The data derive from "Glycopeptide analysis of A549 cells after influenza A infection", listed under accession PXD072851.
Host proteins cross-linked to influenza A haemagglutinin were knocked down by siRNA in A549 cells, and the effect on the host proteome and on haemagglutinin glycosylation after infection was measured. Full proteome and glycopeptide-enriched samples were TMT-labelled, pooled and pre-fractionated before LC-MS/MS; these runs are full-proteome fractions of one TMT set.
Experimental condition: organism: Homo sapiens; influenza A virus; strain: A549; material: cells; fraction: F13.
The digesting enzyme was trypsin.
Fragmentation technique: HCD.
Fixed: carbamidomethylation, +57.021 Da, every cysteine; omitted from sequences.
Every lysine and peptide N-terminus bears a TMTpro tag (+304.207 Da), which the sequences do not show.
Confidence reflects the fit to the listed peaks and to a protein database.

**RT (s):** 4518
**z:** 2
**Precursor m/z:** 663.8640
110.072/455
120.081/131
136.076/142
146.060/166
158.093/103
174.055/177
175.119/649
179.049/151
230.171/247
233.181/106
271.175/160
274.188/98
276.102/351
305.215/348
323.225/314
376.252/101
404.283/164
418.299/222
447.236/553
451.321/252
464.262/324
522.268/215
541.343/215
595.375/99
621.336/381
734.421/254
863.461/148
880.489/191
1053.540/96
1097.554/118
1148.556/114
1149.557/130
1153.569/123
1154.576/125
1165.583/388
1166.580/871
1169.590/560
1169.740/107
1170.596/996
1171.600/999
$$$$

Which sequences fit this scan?
GCVLEW(+3.99)VR, 0.90

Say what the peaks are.
158.09 y1-NH3, 175.12 y1, 274.19 y2, 305.22 whole tag, 447.24 y3-NH3, 464.26 y3, 522.27 b2, 621.34 b3, 734.42 b4, 863.46 b5, 1053.54 b6

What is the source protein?
Putative phospholipase B-like 2 (PLBD2, Q8NHP8, Homo sapiens), residues 341 to 348.

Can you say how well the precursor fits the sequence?
With a calculated m/z of 663.8616, the error comes to +3.6 ppm.

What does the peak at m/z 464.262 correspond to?
The peak at m/z 464.262 is assigned to y3, which represents the last 3 residues (WVR), charge 1+.

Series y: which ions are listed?
y1, y2 and y3.